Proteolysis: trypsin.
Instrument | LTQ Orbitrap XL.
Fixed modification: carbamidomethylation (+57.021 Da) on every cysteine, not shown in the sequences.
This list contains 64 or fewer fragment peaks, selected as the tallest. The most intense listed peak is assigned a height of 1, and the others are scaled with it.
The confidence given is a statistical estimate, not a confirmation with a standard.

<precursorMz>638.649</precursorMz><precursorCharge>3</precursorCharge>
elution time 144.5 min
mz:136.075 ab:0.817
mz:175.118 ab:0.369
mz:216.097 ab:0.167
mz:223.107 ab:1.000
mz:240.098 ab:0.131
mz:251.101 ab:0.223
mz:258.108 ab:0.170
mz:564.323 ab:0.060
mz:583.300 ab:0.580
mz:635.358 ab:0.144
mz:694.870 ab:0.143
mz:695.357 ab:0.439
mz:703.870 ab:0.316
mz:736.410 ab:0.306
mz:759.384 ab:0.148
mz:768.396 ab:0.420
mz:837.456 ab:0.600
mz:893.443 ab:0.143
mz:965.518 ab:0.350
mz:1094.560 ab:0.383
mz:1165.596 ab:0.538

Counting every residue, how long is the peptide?
The peptide has 17 residues.

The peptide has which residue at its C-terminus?
Arginine, written R.

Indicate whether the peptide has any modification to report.
No modification to report.

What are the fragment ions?
175.12 = y1 +R, 564.32 = y4 +NFK, 635.36 = y5 +A, 736.41 = y6 +T, 837.46 = y7 +T, 965.52 = y8 +Q, 1094.56 = y9 +E, 1165.60 = y10 +A, 583.30 = y10²⁺, 703.87 = y12²⁺ +QL, 768.40 = y13²⁺ +E, 893.44 = y15²⁺ +SY, 216.10 = b3 +GAS, 694.87 = y12-H2O²⁺, 695.36 = y12-NH3²⁺, 759.38 = y13-H2O²⁺, 223.11 = int. SY-CO, 240.10 = int. EQ-H2O, 251.10 = int. SY, 258.11 = int. EQ, 136.08 = imm. Y

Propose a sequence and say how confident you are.
GASYEQLAEQTTANFKR (0.99)

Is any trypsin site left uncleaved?
1, located after K16.

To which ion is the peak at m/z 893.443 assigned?
The ion observed at m/z 893.443 is y15²⁺. It represents the last 15 residues (SYEQLAEQTTANFKR), charge 2+.

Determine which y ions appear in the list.
y1, y4, y5, y6, y7, y8, y9, y10, y12, y13 and y15.

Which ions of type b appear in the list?
b3.